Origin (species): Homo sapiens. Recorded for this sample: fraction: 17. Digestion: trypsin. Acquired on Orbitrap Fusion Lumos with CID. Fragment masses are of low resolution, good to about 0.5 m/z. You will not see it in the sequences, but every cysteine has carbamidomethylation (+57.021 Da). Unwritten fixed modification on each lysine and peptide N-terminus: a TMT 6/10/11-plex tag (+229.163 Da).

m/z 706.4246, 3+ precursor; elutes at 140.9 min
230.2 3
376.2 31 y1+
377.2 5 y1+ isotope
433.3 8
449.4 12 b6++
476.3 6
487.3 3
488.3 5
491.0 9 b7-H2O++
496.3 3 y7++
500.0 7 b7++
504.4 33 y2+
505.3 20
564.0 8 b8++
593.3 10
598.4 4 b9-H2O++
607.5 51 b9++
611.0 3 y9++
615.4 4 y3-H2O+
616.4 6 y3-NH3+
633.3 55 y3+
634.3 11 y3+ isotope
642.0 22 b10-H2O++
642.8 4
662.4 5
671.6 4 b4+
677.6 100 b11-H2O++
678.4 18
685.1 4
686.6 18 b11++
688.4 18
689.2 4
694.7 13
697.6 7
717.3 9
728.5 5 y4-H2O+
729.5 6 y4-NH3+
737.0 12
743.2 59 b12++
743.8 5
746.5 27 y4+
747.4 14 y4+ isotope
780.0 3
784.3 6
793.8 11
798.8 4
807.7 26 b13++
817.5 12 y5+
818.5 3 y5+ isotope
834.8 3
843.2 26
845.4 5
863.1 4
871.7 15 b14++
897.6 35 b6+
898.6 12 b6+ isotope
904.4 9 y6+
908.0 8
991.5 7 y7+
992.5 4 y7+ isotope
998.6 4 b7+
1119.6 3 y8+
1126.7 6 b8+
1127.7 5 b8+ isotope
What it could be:
* SLLQLITQSSALEQK | 99%
Molecular formula: C88[13C]8H167N21[15N]2O29; Calculated monoisotopic mass: 2116.2509 Da; Error: +0.5 ppm; Matched intensity: 74%; Protein match: DNA ligase 4 (LIG4, P49917); Taxon: Homo sapiens; Measured neutral mass: 2116.252 Da; Residues whose order the peaks leave open: S1-Q4